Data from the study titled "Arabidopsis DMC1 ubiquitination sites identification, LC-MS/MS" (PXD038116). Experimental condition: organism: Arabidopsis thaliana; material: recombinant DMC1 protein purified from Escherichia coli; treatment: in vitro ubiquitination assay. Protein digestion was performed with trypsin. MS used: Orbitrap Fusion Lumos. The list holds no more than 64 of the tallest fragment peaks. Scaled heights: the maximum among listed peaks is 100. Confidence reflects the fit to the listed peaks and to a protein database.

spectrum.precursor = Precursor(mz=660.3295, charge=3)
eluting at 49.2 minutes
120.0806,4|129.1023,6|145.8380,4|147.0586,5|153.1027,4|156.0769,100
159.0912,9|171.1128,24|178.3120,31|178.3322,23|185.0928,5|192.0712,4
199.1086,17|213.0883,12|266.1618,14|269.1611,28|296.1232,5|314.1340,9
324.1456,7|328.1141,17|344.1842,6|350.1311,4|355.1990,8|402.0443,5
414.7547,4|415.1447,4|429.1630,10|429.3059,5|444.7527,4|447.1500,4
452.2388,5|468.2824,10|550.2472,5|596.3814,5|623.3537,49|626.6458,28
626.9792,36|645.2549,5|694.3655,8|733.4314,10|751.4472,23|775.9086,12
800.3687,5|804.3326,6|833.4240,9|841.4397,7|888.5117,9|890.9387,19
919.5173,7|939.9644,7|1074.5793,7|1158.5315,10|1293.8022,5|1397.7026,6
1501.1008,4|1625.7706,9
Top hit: TPDDSFLEWHKPASVLH
ID confidence: secure
Competing matches: none in contention
Modified residues: none
Calculated monoisotopic mass: 1977.9585 Da
Precursor error: +4.1 ppm
Share of listed intensity explained: 73%
Cleavages seen: 10 of 16
Cleavage: one end was not made by the enzyme
Residues the ladder does not order: S5-E8, P12-V15
Fragment ions: 156.0769: y1, 269.1611: y2, 623.3537: y6, 751.4472: y7, 888.5117: y8, 444.7527: y8^2, 1074.5793: y9, 775.9086: y13^2, 833.4240: y14^2, 890.9387: y15^2, 626.6458: y16^3, 199.1086: b2, 314.1340: b3, 429.1630: b4, 733.4314: y7-H2O, 296.1232: b3-H2O, 645.2549: b6-H2O, 171.1128: a2, 185.0928: internal PD-CO, 213.0883: internal PD, 266.1618: internal HK, 324.1456: internal WH, 328.1141: internal PDD, 355.1990: internal PASV, 415.1447: internal PDDS, 452.2388: internal WHK, 468.2824: internal PASVL, 120.0806: F immonium, 159.0912: W immonium, 626.9792: y16^3 isotope